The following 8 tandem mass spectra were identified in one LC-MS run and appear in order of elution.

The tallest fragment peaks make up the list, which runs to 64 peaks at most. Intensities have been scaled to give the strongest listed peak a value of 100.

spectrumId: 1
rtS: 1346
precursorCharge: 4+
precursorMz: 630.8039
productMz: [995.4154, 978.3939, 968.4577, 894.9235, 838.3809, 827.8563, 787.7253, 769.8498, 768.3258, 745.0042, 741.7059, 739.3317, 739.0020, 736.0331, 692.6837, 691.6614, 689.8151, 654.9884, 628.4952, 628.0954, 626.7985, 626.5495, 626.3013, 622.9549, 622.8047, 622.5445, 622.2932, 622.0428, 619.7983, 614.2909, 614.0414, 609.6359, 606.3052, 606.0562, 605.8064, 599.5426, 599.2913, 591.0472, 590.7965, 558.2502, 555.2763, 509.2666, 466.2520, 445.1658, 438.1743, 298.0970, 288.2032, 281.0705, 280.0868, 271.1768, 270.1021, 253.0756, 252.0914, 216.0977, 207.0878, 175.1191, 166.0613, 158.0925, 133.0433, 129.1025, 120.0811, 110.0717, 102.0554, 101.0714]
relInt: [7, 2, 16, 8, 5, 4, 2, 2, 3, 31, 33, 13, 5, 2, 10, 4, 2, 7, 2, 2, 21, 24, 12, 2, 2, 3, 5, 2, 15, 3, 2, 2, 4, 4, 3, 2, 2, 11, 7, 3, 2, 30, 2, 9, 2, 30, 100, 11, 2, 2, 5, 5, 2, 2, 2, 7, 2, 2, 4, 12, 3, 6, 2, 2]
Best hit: C(+57.02)HFIHNADERRPAPSGGASGDLR
Conf.: fairly confident
Mods: carbamidomethylation on C1
Formula: C104H162N38O34S
Theoretical neutral mass: 2519.1836 Da
Explained intensity: 72%
Bond coverage: 9 of 22
Neutral mass: 2519.186 Da
Matched peaks: 175.1191: y(1), 288.2032: y(2), 466.2520: y(14)³⁺, 509.2666: y(15)³⁺, 654.9884: y(19)³⁺, 692.6837: y(20)³⁺, 741.7059: y(21)³⁺, 590.7965: y(22)⁴⁺, 298.0970: b(2), 445.1658: b(3), 558.2502: b(4), 995.4154: b(8), 894.9235: b(15)²⁺, 745.0042: b(21)³⁺, 158.0925: y(1)-NH3, 271.1768: y(2)-NH3, 280.0868: b(2)-H2O, 978.3939: b(8)-NH3, 133.0433: a(1), 270.1021: a(2), 626.3013: parent-H2O⁴⁺, 626.5495: parent-NH3⁴⁺, 216.0977: internal GAS, 438.1743: internal HNAD, 102.0554: Imm-E, 110.0717: Imm-H, 120.0811: Imm-F, 591.0472: y(22)⁴⁺ M+1, 626.7985: parent-NH3⁴⁺ M+1

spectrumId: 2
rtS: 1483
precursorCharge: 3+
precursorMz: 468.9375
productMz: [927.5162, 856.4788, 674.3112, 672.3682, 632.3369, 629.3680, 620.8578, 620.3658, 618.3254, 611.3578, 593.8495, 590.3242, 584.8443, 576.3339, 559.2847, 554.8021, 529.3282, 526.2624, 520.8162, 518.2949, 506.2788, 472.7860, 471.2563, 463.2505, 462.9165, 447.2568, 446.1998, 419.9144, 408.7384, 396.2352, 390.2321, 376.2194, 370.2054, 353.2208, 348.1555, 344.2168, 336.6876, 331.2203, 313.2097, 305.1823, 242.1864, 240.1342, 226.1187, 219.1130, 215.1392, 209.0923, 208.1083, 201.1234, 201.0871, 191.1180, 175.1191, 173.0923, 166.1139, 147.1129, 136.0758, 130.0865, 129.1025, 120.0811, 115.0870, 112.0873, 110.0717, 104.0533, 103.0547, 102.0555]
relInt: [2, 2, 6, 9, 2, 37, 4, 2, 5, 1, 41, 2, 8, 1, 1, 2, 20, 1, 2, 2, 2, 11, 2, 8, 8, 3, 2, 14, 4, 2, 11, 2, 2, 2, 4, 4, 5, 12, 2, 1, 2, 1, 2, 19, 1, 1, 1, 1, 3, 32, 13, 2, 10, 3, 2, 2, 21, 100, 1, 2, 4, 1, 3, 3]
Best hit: FAELKEKIDRR
Conf.: confident
Mods: none
Formula: C62H105N19O18
Theoretical neutral mass: 1403.7885 Da
Explained intensity: 74%
Bond coverage: 8 of 10
Neutral mass: 1403.791 Da
Matched peaks: 175.1191: y(1), 331.2203: y(2), 166.1139: y(2)²⁺, 344.2168: y(5)²⁺, 408.7384: y(6)²⁺, 472.7860: y(7)²⁺, 529.3282: y(8)²⁺, 353.2208: y(8)³⁺, 593.8495: y(9)²⁺, 396.2352: y(9)³⁺, 629.3680: y(10)²⁺, 419.9144: y(10)³⁺, 219.1130: b(2), 348.1555: b(3), 313.2097: y(2)-H2O, 520.8162: y(8)-NH3²⁺, 584.8443: y(9)-H2O²⁺, 620.3658: y(10)-H2O²⁺, 620.8578: y(10)-NH3²⁺, 191.1180: a(2), 173.0923: internal AE-CO, 201.0871: internal AE, 242.1864: internal LK, 102.0555: Imm-E, 112.0873: Imm-R-NH3, 120.0811: Imm-F

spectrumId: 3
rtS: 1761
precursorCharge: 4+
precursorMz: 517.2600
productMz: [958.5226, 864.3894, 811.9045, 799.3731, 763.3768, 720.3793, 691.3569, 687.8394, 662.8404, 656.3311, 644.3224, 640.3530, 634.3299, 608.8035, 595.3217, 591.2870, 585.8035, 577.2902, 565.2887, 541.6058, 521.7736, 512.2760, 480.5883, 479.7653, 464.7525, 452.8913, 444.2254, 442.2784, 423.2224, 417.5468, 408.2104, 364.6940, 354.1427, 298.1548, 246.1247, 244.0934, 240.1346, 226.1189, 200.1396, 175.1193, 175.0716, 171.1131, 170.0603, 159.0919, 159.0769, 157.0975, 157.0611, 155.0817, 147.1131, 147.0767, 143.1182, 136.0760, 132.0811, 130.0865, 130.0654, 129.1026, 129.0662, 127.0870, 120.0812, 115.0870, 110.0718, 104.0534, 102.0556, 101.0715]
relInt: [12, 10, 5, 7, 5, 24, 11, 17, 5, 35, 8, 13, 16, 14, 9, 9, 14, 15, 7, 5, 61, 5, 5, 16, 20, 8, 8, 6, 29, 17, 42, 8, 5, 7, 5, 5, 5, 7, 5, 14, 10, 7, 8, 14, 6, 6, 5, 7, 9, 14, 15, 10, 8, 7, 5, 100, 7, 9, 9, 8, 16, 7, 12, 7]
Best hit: WKEPGSGGPQNLSGPGGRER
Conf.: confident
Mods: none
Formula: C87H136N30O29
Theoretical neutral mass: 2065.0089 Da
Explained intensity: 37%
Bond coverage: 11 of 19
Neutral mass: 2065.011 Da
Matched peaks: 175.1193: y(1), 364.6940: y(7)²⁺, 408.2104: y(8)²⁺, 464.7525: y(9)²⁺, 521.7736: y(10)²⁺, 585.8035: y(11)²⁺, 634.3299: y(12)²⁺, 423.2224: y(12)³⁺, 662.8404: y(13)²⁺, 691.3569: y(14)²⁺, 763.3768: y(16)²⁺, 811.9045: y(17)²⁺, 541.6058: y(17)³⁺, 444.2254: b(3), 799.3731: b(8), 577.2902: y(11)-NH3²⁺, 298.1548: b(2)-NH3, 101.0715: Imm-Q, 102.0556: Imm-E, 159.0919: Imm-W

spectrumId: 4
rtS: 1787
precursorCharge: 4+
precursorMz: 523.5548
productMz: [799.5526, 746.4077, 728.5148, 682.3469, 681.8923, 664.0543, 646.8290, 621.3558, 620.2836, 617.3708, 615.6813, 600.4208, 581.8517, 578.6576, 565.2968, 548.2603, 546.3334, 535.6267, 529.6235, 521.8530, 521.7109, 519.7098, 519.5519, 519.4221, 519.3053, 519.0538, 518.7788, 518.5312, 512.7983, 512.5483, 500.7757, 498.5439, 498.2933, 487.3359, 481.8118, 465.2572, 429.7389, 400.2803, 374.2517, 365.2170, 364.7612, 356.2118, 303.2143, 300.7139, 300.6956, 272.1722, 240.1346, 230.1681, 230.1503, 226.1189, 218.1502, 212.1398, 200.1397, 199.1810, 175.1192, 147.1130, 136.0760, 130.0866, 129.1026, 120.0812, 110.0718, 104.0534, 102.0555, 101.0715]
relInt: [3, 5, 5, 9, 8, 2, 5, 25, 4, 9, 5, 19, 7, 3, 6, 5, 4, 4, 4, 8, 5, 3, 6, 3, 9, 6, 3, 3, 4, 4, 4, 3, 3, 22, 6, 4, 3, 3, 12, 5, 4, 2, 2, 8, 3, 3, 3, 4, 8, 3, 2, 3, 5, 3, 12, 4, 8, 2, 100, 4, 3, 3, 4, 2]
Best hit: TKKNKEEAAEYAKLLAKR
Conf.: confident
Mods: none
Formula: C92H159N27O28
Theoretical neutral mass: 2090.1848 Da
Explained intensity: 57%
Bond coverage: 16 of 17
Neutral mass: 2090.190 Da
Matched peaks: 175.1192: y(1), 303.2143: y(2), 374.2517: y(3), 487.3359: y(4), 600.4208: y(5), 300.7139: y(5)²⁺, 728.5148: y(6), 364.7612: y(6)²⁺, 799.5526: y(7), 400.2803: y(7)²⁺, 481.8118: y(8)²⁺, 546.3334: y(9)²⁺, 581.8517: y(10)²⁺, 617.3708: y(11)²⁺, 681.8923: y(12)²⁺, 578.6576: y(15)³⁺, 621.3558: y(16)³⁺, 664.0543: y(17)³⁺, 498.2933: y(17)⁴⁺, 230.1503: b(2), 300.6956: b(5)²⁺, 365.2170: b(6)²⁺, 429.7389: b(7)²⁺, 465.2572: b(8)²⁺, 500.7757: b(9)²⁺, 565.2968: b(10)²⁺, 646.8290: b(11)²⁺, 682.3469: b(12)²⁺, 535.6267: b(14)³⁺, 212.1398: b(2)-H2O, 356.2118: b(6)-H2O²⁺, 519.0538: parent-H2O⁴⁺, 200.1397: internal AK, 102.0555: Imm-E, 136.0760: Imm-Y, 498.5439: y(17)⁴⁺ M+1, 519.3053: parent-H2O⁴⁺ M+1, 519.5519: parent-H2O⁴⁺ M+2

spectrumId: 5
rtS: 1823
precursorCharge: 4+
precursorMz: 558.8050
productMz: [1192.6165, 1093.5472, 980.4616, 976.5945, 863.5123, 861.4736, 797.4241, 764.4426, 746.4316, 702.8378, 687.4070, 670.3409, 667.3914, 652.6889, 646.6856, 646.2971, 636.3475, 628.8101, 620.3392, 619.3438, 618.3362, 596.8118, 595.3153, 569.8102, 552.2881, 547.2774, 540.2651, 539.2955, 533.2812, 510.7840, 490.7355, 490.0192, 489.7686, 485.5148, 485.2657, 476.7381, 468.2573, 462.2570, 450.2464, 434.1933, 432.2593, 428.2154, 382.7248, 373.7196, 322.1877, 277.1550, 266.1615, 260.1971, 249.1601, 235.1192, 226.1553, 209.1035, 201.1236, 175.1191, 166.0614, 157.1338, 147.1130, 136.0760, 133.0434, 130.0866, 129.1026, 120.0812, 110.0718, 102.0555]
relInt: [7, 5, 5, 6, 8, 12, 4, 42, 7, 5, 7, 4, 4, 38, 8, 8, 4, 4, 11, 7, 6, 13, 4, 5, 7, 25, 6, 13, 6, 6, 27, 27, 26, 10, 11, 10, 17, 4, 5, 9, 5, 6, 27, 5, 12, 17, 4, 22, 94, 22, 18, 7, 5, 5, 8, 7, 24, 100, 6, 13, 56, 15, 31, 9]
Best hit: YLPHKTC(+57.02)NEIIVPKAPSHK
Conf.: confident
Mods: carbamidomethylation on C7
Formula: C101H162N28O27S
Theoretical neutral mass: 2231.1885 Da
Explained intensity: 69%
Bond coverage: 11 of 18
Neutral mass: 2231.191 Da
Matched peaks: 147.1130: y(1), 468.2573: y(4), 539.2955: y(5), 667.3914: y(6), 764.4426: y(7), 382.7248: y(7)²⁺, 863.5123: y(8), 432.2593: y(8)²⁺, 976.5945: y(9), 797.4241: y(14)²⁺, 861.4736: y(15)²⁺, 620.3392: y(16)³⁺, 652.6889: y(17)³⁺, 489.7686: y(17)⁴⁺, 277.1550: b(2), 628.8101: b(10)²⁺, 129.1026: y(1)-H2O, 130.0866: y(1)-NH3, 266.1615: y(2)-H2O, 450.2464: y(4)-H2O, 746.4316: y(7)-H2O, 373.7196: y(7)-H2O²⁺, 249.1601: a(2), 226.1553: internal PK, 235.1192: internal PH, 618.3362: internal PKAPSH, 102.0555: Imm-E, 110.0718: Imm-H, 133.0434: Imm-C(cam), 136.0760: Imm-Y, 490.0192: y(17)⁴⁺ M+1
Further peaks fit a co-eluting peptide: LAHPNKPKDHVFLC(+57.02)EGEEPKSDLK, 5+, precursor 558.49. Ions: 260.1971: y(2), 322.1877: b(3), 462.2570: y(4), 533.2812: b(5), 687.4070: y(6)

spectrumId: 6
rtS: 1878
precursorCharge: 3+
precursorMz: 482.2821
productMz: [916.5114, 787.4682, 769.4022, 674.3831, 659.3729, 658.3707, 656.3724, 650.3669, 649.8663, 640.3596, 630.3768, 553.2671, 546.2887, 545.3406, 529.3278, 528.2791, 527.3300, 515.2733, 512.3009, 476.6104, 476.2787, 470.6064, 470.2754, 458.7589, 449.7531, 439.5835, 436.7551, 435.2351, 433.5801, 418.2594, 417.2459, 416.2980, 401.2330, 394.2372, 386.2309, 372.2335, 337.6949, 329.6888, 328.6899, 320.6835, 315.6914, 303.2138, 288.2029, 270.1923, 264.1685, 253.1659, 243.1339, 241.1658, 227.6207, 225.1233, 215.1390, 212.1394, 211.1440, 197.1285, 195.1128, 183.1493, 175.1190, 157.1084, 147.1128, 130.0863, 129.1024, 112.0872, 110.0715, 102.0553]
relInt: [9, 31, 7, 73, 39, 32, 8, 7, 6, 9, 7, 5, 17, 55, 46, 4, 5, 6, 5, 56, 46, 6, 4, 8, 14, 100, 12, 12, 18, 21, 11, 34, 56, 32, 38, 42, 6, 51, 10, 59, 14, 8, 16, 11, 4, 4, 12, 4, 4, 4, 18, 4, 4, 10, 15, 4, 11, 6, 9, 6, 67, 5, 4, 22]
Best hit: RLMKELEEIRK
Conf.: confident
Mods: none
Formula: C62H113N19O18S
Theoretical neutral mass: 1443.8232 Da
Explained intensity: 70%
Bond coverage: 9 of 10
Neutral mass: 1443.824 Da
Matched peaks: 147.1128: y(1), 303.2138: y(2), 416.2980: y(3), 545.3406: y(4), 674.3831: y(5), 337.6949: y(5)²⁺, 787.4682: y(6), 394.2372: y(6)²⁺, 916.5114: y(7), 458.7589: y(7)²⁺, 270.1923: b(2), 401.2330: b(3), 529.3278: b(4), 658.3707: b(5), 329.6888: b(5)²⁺, 386.2309: b(6)²⁺, 515.2733: b(8)²⁺, 649.8663: b(10)²⁺, 129.1024: y(1)-H2O, 130.0863: y(1)-NH3, 527.3300: y(4)-H2O, 264.1685: y(4)-H2O²⁺, 656.3724: y(5)-H2O, 328.6899: y(5)-H2O²⁺, 449.7531: y(7)-H2O²⁺, 253.1659: b(2)-NH3, 512.3009: b(4)-NH3, 640.3596: b(5)-H2O, 320.6835: b(5)-H2O²⁺, 630.3768: a(5), 476.2787: parent-H2O³⁺, 476.6104: parent-NH3³⁺, 215.1390: internal EL-CO, 225.1233: internal EL-H2O, 243.1339: internal EL, 528.2791: internal EEIR, 102.0553: Imm-E, 112.0872: Imm-R-NH3, 650.3669: b(10)²⁺ M+1

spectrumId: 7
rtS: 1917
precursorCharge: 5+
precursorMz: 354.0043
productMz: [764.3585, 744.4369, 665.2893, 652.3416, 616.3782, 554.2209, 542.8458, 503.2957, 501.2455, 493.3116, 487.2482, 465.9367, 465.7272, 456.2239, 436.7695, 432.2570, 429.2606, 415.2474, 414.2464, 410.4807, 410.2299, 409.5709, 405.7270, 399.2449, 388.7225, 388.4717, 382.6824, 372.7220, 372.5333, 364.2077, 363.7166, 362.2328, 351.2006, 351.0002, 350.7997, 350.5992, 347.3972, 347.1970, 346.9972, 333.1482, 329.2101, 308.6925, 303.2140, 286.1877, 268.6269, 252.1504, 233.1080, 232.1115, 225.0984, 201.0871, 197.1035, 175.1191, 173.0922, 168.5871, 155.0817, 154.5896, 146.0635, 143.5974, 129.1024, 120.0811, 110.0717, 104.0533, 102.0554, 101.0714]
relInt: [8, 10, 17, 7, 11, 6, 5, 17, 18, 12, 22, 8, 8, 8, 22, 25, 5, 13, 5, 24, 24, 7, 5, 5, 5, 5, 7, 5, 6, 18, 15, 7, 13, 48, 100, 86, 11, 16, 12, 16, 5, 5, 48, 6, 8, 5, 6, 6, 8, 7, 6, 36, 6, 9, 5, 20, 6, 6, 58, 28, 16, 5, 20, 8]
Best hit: KSHEAEVLKQLAEKR
Conf.: confident
Mods: none
Formula: C76H132N24O24
Theoretical neutral mass: 1764.9846 Da
Explained intensity: 65%
Bond coverage: 9 of 14
Neutral mass: 1764.985 Da
Matched peaks: 175.1191: y(1), 303.2140: y(2), 432.2570: y(3), 503.2957: y(4), 252.1504: y(4)²⁺, 616.3782: y(5), 308.6925: y(5)²⁺, 744.4369: y(6), 372.7220: y(6)²⁺, 436.7695: y(7)²⁺, 493.3116: y(8)²⁺, 329.2101: y(8)³⁺, 542.8458: y(9)²⁺, 362.2328: y(9)³⁺, 286.1877: y(2)-NH3, 143.5974: y(2)-NH3²⁺, 414.2464: y(3)-H2O, 363.7166: y(6)-H2O²⁺, 364.2077: y(6)-NH3²⁺, 168.5871: b(3)-NH3²⁺, 233.1080: b(4)-NH3²⁺, 268.6269: b(5)-NH3²⁺, 665.2893: b(6)-NH3, 333.1482: b(6)-NH3²⁺, 764.3585: b(7)-NH3, 382.6824: b(7)-NH3²⁺, 350.5992: parent-NH3⁵⁺, 173.0922: internal EA-CO, 197.1035: internal SH-CO, 201.0871: internal EA, 225.0984: internal SH, 101.0714: Imm-Q, 102.0554: Imm-E, 110.0717: Imm-H, 350.7997: parent-NH3⁵⁺ M+1, 351.0002: parent-NH3⁵⁺ M+2, 351.2006: parent-NH3⁵⁺ M+3

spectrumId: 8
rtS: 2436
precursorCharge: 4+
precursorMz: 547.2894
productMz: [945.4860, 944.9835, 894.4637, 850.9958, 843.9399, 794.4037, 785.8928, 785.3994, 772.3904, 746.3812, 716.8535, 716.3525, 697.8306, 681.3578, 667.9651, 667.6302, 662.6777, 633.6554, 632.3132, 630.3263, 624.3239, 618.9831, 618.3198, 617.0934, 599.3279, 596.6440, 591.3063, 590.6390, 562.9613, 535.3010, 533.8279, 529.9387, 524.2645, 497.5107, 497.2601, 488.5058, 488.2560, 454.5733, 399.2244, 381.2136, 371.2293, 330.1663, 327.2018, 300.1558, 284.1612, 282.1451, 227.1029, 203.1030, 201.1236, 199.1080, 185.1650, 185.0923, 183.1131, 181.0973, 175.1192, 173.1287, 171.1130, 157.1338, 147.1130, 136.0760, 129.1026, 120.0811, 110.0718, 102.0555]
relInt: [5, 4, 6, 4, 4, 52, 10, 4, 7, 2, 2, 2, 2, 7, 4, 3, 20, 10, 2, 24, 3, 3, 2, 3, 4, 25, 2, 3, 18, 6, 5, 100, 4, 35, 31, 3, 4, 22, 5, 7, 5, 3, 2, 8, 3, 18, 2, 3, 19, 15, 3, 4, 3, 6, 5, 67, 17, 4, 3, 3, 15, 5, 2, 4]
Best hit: SLPTTVPESPNYRNTRTPR
Conf.: fairly confident
Mods: none
Formula: C93H152N30O31
Theoretical neutral mass: 2185.1240 Da
Explained intensity: 82%
Bond coverage: 7 of 18
Neutral mass: 2185.128 Da
Matched peaks: 175.1192: y(1), 681.3578: y(11)²⁺, 454.5733: y(11)³⁺, 794.4037: y(13)²⁺, 529.9387: y(13)³⁺, 843.9399: y(14)²⁺, 562.9613: y(14)³⁺, 894.4637: y(15)²⁺, 596.6440: y(15)³⁺, 944.9835: y(16)²⁺, 630.3263: y(16)³⁺, 662.6777: y(17)³⁺, 497.2601: y(17)⁴⁺, 201.1236: b(2), 399.2244: b(4), 785.3994: y(13)-H2O²⁺, 785.8928: y(13)-NH3²⁺, 183.1131: b(2)-H2O, 381.2136: b(4)-H2O, 173.1287: a(2), 371.2293: a(4), 171.1130: internal PT-CO, 181.0973: internal PT-H2O, 185.0923: internal SP, 199.1080: internal PT, 203.1030: internal TT, 227.1029: internal PE, 282.1451: internal PTT-H2O, 300.1558: internal PTT, 102.0555: Imm-E, 136.0760: Imm-Y, 497.5107: y(17)⁴⁺ M+1, 945.4860: y(16)²⁺ M+1

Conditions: The specimen is from Homo sapiens. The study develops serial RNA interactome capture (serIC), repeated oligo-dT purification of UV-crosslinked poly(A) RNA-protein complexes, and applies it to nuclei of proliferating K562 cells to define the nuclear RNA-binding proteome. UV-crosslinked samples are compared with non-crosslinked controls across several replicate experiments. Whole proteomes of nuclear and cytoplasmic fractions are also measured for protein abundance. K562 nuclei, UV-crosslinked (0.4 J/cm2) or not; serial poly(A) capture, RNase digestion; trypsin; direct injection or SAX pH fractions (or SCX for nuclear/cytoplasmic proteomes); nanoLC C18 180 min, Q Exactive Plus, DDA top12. Sample conditions: strain: K562; material: cytoplasmic fraction; extract: total protein; method: nanoLC-MS/MS Q Exactive Plus, data-dependent; fraction: unfractionated. Digest: trypsin. How were the ions fragmented? By HCD.